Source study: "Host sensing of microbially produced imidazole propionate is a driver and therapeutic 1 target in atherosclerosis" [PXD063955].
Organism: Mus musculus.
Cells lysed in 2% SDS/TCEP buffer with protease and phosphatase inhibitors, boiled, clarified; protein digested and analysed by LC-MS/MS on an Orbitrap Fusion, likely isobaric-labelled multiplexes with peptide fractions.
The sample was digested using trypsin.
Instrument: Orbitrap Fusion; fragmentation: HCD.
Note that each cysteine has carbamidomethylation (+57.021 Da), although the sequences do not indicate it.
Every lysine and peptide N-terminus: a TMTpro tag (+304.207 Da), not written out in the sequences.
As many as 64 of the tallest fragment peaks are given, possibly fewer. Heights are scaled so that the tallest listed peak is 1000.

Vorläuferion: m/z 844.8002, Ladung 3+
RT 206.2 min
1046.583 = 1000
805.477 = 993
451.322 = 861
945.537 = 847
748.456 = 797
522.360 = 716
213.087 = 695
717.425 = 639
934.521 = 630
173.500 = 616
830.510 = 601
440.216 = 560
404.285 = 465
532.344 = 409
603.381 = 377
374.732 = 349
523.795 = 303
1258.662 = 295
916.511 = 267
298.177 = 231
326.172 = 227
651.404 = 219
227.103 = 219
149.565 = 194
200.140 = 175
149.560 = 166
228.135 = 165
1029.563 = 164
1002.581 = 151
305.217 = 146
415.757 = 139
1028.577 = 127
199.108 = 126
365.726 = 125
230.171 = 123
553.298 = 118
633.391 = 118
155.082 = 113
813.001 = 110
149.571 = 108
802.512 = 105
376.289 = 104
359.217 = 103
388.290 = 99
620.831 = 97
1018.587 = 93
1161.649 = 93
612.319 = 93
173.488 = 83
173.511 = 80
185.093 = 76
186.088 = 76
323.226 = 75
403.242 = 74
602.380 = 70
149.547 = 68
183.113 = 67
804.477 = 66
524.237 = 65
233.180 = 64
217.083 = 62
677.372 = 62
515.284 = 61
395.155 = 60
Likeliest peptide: VQANLDTPDINIEGPEAK
Reliability: 0.99
Other contenders: -
Chemical formula: C98[13C]14H184N24[15N]4O37
Theoretical neutral mass: 2531.3728 Da
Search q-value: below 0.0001
Protein match: AHNAK nucleoprotein (Ahnak, E9Q616)
Location: 4944-4961
Residues the ladder does not order: P8-D9, N11-I12
Peaks accounted for:
- y1+, 451.322
- y2+, 522.360
- y3+, 651.404
- y4+, 748.456
- y4++, 374.732
- y5+, 805.477
- y5++, 403.242
- y6+, 934.521
- y8+, 1161.649
- b1+, 404.285
- b2+, 532.344
- b3+, 603.381
- b4+, 717.425
- b5+, 830.510
- b6+, 945.537
- b7+, 1046.583
- b9+, 1258.662
- y3-H2O+, 633.391
- y4-H2O++, 365.726
- y6-H2O+, 916.511
- b7-H2O+, 1028.577
- b7-NH3+, 1029.563
- a1+, 376.289
- a5+, 802.512
- a7+, 1018.587
- int GP, 155.082
- int PD-CO, 185.093
- int AN, 186.088
- int TP, 199.108
- int NL-CO, 200.140
- int PD, 213.087
- int DT, 217.083
- int PE, 227.103
- int NL, 228.135
- int PDI, 326.172
- int PDIN, 440.216
- int PDINI, 553.298
- intact tag, 305.217